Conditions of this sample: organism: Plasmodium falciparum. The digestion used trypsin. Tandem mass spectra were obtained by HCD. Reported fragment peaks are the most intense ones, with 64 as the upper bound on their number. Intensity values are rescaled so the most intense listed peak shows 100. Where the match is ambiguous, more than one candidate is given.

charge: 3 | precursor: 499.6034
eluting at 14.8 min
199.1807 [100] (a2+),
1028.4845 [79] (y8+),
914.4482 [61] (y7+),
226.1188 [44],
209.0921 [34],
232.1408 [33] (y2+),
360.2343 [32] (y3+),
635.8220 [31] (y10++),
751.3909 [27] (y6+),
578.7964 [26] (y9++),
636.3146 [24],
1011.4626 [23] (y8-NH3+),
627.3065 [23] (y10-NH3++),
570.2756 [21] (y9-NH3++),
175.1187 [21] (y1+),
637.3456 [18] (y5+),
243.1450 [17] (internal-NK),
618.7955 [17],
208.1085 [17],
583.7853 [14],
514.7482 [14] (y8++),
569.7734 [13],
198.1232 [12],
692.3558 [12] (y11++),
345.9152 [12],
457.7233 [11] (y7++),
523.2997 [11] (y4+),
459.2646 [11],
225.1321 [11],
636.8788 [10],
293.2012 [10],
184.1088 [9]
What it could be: {"LINKNYNNYKGR": 0.99}
Mods: none
Elemental formula: C66H105N21O19
Monoisotopic mass: 1495.7896 Da
Bond coverage: 11 of 11
Order not fixed by the main ion series: none